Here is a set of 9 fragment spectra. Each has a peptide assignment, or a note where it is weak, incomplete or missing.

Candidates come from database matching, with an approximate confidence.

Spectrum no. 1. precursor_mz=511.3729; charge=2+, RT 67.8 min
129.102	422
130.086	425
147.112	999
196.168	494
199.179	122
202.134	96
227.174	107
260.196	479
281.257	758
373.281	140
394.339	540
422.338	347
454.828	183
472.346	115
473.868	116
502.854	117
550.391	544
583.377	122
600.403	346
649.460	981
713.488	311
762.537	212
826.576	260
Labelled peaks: no assignments
Leading candidate: unknown
Observed mass: 1020.731 Da

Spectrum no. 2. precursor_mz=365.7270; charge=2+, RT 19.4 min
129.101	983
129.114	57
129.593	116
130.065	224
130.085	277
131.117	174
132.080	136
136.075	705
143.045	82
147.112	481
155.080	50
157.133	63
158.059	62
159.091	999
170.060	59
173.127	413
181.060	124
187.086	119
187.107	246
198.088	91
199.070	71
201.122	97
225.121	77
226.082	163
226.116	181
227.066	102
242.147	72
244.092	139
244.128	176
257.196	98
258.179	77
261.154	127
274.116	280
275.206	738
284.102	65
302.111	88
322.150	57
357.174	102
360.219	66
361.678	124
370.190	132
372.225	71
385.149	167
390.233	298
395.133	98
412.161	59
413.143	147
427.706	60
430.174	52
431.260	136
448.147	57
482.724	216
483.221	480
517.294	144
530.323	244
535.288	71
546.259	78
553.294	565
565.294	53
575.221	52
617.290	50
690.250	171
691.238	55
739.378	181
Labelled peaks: 147.112 = y1 +K, 261.154 = y3 +GG, 360.219 = y4 +V, 431.260 = y5 +A, 530.323 = y6 +V, 201.122 = b2 +SL, 129.101 = y1-H2O, 130.085 = y1-NH3, 187.107 = y2-NH3, 244.128 = y3-NH3, 173.127 = a2
Leading candidate: SLVAVGGK [probable, 85%]; else something unlisted [unlikely, 15%]
Calculated monoisotopic mass: 729.4385 Da; Backbone bonds with an ion: 5 of 7; Species: Caenorhabditis elegans; Observed mass: 729.439 Da

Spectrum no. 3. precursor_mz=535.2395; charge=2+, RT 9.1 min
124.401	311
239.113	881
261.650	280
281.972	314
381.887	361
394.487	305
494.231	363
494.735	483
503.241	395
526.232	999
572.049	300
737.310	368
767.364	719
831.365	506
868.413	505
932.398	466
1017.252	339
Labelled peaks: 831.365 = y7, 932.398 = y8 +T, 239.113 = b2 +HT, 767.364 = y7-CH4SO, 868.413 = y8-CH4SO, 503.241 = p-CH4SO++, 526.232 = p-H2O++
Leading candidate: HTSTYSM(ox)AR [possible, 45%]; else something unlisted [possible, 55%]
Observed mass: 1068.464 Da

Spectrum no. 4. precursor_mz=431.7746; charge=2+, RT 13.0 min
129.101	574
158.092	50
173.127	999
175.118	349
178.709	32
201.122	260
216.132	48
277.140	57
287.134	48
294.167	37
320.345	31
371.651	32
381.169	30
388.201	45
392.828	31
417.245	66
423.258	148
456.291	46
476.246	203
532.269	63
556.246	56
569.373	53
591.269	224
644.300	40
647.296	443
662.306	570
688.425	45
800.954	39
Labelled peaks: no assignments
Leading candidate: unassigned
Observed mass: 861.535 Da

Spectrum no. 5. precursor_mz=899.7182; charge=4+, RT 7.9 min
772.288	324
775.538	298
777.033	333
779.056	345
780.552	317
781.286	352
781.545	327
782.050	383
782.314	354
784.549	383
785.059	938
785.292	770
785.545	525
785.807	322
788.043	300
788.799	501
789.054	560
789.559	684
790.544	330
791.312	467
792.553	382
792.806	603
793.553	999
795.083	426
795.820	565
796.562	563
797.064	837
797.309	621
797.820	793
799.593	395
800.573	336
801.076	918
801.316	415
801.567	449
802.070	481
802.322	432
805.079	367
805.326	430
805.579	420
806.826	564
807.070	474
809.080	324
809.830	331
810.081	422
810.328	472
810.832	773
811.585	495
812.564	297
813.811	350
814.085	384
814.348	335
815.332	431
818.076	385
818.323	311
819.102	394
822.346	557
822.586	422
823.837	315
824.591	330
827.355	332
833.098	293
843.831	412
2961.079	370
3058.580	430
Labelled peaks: no assignments
Leading candidate: unassigned
Observed mass: 3594.844 Da

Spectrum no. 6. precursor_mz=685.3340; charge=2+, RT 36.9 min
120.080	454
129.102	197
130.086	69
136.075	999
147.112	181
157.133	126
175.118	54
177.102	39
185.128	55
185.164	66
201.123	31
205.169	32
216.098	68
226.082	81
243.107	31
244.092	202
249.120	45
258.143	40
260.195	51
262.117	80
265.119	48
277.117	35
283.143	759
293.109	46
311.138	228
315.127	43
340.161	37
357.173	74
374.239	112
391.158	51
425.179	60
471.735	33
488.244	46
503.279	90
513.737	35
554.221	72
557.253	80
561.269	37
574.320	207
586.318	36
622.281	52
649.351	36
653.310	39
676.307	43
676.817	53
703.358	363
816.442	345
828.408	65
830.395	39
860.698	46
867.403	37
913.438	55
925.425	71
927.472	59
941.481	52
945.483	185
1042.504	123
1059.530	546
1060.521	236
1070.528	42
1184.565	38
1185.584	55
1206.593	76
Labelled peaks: no assignments
Leading candidate: no confident match
Observed mass: 1368.653 Da

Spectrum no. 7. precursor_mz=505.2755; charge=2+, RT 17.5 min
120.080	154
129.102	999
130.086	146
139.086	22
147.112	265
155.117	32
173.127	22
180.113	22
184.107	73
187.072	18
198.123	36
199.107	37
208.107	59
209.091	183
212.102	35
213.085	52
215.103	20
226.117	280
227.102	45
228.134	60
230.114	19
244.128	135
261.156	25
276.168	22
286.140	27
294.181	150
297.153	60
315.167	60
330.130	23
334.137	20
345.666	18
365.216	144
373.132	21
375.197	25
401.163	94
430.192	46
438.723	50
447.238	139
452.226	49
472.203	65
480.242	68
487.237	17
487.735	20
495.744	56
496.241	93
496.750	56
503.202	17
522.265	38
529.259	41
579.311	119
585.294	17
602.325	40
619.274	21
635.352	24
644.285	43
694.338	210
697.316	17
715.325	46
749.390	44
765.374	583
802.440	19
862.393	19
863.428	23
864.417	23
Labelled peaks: no assignments
Leading candidate: no confident match
Observed mass: 1008.536 Da

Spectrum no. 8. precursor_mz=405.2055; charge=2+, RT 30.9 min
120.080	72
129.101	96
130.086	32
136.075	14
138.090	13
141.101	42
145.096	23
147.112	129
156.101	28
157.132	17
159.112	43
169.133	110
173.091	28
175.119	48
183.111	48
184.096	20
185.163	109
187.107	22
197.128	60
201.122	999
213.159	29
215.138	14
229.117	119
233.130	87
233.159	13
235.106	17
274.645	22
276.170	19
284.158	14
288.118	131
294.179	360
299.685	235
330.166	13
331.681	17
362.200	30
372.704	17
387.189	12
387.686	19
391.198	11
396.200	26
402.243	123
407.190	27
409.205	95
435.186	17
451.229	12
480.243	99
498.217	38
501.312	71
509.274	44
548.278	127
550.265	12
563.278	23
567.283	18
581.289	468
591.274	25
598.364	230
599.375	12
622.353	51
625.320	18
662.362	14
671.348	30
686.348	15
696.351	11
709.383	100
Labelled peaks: 147.112 = y1 +K, 294.179 = y2 +F, 409.205 = y3 +D, 480.243 = y4 +A, 581.289 = y5 +T, 229.117 = b2 +DL, 330.166 = b3 +T, 129.101 = y1-H2O, 130.086 = y1-NH3, 276.170 = y2-H2O, 391.198 = y3-H2O, 563.278 = y5-H2O, 498.217 = b5-H2O, 201.122 = a2, 396.200 = p-H2O++, 145.096 = TA-CO internal, 173.091 = TA internal, 197.128 = LT-H2O internal, 215.138 = LT internal, 288.118 = TAD internal, 435.186 = TADF internal, 120.080 = Imm-F
Leading candidate: DLTADFK [likely, 80%]; else something unlisted [unlikely, 20%]
Observed mass: 808.396 Da

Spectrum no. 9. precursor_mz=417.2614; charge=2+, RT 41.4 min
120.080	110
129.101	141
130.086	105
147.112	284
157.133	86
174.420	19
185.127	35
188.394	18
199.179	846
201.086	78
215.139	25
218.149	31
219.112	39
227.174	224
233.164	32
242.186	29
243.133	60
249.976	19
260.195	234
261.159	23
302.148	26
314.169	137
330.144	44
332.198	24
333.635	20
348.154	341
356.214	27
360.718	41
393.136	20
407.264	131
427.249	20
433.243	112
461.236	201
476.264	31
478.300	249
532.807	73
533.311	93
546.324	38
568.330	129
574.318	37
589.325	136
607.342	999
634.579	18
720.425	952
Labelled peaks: 147.112 = y1 +K, 260.195 = y2 +I, 407.264 = y3 +F, 478.300 = y4 +A, 607.342 = y5 +E, 720.425 = y6 +L, 360.718 = y6++, 227.174 = b2 +IL, 356.214 = b3 +E, 427.249 = b4 +A, 574.318 = b5 +F, 129.101 = y1-H2O, 130.086 = y1-NH3, 242.186 = y2-H2O, 589.325 = y5-H2O, 199.179 = a2, 546.324 = a5, 201.086 = EA internal, 215.139 = LE-CO internal, 219.112 = AF internal, 233.164 = FI-CO internal, 243.133 = LE internal, 261.159 = FI internal, 314.169 = LEA internal, 330.144 = EAF-H2O internal, 348.154 = EAF internal, 461.236 = LEAF internal, 120.080 = Imm-F
Leading candidate: ILEAFIK [probable, 95%]
Calculated monoisotopic mass: 832.5058 Da; Backbone bonds with an ion: 6 of 6; Observed mass: 832.508 Da

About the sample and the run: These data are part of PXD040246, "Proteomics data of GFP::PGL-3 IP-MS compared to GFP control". Biological source: Caenorhabditis elegans. Digest: trypsin. Measured on Orbitrap Exploris 480 (HCD).